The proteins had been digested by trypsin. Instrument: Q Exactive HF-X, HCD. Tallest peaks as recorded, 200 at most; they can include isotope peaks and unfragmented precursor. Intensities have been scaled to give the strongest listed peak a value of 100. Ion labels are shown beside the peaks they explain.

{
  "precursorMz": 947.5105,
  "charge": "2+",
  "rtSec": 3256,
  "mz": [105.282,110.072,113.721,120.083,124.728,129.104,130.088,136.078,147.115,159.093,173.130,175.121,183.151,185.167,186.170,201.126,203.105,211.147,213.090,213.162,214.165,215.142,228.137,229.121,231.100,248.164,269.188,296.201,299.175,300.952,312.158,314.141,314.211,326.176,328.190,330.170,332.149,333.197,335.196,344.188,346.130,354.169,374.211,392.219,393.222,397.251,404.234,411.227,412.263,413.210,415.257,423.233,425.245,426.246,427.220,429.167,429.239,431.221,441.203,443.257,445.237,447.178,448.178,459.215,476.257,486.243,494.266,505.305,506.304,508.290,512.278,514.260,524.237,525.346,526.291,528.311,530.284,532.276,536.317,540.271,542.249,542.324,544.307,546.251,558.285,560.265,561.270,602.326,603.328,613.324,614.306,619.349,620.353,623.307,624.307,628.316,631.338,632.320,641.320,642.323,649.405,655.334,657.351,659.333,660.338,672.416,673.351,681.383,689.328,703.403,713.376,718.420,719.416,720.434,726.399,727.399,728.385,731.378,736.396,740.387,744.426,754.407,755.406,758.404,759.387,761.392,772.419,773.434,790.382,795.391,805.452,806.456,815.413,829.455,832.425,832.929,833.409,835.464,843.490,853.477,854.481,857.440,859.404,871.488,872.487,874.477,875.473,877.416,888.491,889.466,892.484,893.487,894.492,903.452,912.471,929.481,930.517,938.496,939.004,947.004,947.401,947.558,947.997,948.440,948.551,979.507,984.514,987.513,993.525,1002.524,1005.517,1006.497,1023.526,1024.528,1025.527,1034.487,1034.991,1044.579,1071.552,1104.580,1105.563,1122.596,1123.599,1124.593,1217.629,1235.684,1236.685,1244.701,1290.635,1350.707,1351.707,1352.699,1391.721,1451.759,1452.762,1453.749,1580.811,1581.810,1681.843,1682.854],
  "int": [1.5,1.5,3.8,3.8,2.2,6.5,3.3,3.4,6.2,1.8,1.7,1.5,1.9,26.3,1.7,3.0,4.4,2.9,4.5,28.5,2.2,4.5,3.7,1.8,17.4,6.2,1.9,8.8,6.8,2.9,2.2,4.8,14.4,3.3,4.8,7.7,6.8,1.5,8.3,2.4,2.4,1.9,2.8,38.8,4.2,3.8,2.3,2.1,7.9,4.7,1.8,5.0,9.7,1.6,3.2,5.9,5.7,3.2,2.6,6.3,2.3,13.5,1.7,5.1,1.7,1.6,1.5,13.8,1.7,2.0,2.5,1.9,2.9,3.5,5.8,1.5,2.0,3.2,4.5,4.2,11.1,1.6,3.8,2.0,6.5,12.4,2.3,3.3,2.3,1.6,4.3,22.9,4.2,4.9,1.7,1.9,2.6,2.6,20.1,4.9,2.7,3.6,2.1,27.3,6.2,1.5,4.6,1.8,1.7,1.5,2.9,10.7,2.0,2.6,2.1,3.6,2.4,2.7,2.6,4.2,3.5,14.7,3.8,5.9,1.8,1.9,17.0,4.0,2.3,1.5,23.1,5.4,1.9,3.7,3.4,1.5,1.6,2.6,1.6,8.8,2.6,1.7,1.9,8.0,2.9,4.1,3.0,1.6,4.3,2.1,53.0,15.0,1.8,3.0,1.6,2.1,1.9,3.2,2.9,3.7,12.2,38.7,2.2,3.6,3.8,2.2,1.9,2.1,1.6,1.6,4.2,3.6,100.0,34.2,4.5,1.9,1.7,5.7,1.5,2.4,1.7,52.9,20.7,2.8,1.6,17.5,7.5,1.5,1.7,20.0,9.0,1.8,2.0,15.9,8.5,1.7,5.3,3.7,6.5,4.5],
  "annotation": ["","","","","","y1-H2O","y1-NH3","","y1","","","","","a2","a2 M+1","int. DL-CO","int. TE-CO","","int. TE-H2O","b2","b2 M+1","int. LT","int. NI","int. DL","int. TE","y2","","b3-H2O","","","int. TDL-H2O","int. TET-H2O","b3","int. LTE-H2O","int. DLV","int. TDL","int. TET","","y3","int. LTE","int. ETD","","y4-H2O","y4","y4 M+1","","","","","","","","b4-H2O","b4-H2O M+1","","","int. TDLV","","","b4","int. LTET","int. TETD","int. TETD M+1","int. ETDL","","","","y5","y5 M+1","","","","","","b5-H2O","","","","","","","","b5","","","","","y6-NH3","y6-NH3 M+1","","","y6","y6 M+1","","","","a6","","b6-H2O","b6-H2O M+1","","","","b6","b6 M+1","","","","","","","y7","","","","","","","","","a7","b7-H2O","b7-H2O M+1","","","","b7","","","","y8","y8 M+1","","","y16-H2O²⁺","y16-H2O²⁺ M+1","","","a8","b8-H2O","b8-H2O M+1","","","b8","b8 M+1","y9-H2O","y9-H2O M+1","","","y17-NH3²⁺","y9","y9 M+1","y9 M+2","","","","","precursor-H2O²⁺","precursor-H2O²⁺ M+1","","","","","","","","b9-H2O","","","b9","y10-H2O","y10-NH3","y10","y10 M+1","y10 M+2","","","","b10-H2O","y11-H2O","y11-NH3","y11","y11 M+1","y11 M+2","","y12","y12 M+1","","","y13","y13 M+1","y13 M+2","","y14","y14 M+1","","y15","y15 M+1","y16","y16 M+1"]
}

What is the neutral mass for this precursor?
Subtract 1.00728 from the m/z and multiply the result by 2: 1893.006 Da.

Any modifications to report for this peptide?
No, none to report.

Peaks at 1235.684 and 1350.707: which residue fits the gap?
The peaks are 115.023 apart, matching aspartate (D) with residue mass 115.027.

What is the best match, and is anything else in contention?
VLTETDLVMSSVNIGSTK (99%)

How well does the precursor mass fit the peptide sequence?
The calculated m/z equals 947.4955; accordingly, the error equals +15.8 ppm.

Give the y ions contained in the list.
y1, y2, y3, y4, y5, y6, y7, y8, y9, y10, y11, y12, y13, y14, y15 and y16.

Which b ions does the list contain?
b2, b3, b4, b5, b6, b7, b8 and b9.